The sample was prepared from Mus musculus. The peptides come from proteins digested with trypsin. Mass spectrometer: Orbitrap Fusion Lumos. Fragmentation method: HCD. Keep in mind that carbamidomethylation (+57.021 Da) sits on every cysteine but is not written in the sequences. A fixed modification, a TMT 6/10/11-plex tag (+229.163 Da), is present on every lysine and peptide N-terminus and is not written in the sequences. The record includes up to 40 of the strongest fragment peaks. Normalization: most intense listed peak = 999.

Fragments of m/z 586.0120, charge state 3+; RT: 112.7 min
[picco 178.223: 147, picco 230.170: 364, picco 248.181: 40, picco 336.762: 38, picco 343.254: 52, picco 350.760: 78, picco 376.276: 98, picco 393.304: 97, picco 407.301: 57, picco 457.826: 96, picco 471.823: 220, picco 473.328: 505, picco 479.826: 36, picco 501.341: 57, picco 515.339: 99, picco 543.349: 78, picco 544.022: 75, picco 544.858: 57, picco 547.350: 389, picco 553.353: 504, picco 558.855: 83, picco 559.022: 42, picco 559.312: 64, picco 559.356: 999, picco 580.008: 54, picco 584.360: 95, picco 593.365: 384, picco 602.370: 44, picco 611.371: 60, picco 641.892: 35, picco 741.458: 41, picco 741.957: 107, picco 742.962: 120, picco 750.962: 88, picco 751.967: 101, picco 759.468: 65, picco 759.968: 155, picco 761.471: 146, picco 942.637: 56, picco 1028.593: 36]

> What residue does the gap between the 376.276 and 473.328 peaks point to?
A difference of 97.052 is observed; it matches proline (P), residue mass 97.053.

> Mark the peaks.
230.170 is cleaved tag; 343.254 is b1; 350.760 is b2^2+; 376.276 is y1; 407.301 is b3^2+; 471.823 is b4^2+; 473.328 is y2; 515.339 is b5^2+; 553.353 is p-98^3+; 558.855 is b6^2+; 580.008 is p-18^3+; 593.365 is b7-98^2+; 641.892 is b8-98^2+; 942.637 is b4

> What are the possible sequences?
LKLESSS[+79.9663]PK
Conf.: 95%
Other possibilities: none in contention

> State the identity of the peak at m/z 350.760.
The peak at m/z 350.760 is the ion b2^2+, which here means the first 2 residues (LK), charge 2+.

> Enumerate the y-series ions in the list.
y1 and y2.